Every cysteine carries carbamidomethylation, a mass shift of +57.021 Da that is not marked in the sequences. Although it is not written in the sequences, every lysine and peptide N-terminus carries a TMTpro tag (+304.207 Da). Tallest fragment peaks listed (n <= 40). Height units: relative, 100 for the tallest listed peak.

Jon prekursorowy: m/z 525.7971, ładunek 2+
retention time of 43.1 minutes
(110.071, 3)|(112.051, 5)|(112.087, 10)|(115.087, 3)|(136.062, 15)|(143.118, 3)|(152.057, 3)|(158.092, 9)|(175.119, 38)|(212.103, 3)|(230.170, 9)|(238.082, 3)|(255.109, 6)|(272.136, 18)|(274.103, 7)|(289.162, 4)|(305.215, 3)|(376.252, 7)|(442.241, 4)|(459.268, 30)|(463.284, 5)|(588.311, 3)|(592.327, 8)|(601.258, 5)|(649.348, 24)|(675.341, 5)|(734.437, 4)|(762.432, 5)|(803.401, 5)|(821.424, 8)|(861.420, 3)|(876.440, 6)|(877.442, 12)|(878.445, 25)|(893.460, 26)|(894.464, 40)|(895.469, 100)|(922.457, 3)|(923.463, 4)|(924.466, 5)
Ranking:
#1 ADTGGLGR 0.45
#2 ADTGLGGR 0.40
The peaks leave doubt about the order of one residue pair.
Precursor neutral mass: 1049.580 Da
Annotated peaks (first sequence): 112.087 is immonium R-NH3, 158.092 is y1-NH3, 175.119 is y1, 274.103 is internal DTG, 305.215 is cleaved tag, 376.252 is b1, 442.241 is y5-NH3, 459.268 is y5, 463.284 is a2, 592.327 is b3, 649.348 is b4, 675.341 is y7

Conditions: The sample was taken from Homo sapiens. Proteolytic enzyme: trypsin. Mass spectrometer: Orbitrap Exploris 480. Fragmentation method: HCD.